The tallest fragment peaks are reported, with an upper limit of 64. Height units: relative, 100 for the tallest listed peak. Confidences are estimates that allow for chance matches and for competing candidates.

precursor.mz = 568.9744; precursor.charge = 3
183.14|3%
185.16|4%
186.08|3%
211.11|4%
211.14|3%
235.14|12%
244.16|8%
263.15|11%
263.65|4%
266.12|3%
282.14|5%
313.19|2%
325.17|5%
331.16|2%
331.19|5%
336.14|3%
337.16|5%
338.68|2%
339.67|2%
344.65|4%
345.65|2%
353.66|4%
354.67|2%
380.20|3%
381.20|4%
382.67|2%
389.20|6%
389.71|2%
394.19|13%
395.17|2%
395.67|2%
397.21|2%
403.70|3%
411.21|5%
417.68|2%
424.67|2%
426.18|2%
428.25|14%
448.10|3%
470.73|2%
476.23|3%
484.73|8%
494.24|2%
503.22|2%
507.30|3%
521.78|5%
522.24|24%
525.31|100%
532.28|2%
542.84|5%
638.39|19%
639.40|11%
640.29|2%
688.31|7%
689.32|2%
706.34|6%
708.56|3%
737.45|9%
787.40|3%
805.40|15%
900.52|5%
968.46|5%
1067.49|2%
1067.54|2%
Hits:
1. GQAHQPSVYVLPPSPK 99%
Elemental formula: C78H121N21O22 | Monoisotopic mass: 1703.8995 Da | Cleavages seen: 9 of 15 | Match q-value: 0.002 | Residues whose order the peaks leave open: G1-H4, P6-S7, S14-K16
Ions assigned:
y3-H2O: 313.19
y3: 331.19
internal-QAH: 337.16
b7++: 353.66
b4: 394.19
y4: 428.25
b9++: 484.73
y5-H2O: 507.30
b5: 522.24
y5: 525.31
y6: 638.39
b7-H2O: 688.31
b7: 706.34
y7: 737.45
b8-H2O: 787.40
b8: 805.40
y8: 900.52
b9: 968.46
b10: 1067.54

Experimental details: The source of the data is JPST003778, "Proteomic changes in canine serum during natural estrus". Experimental condition: organism: Canis lupus familiaris; material: serum. Digestion enzyme: trypsin.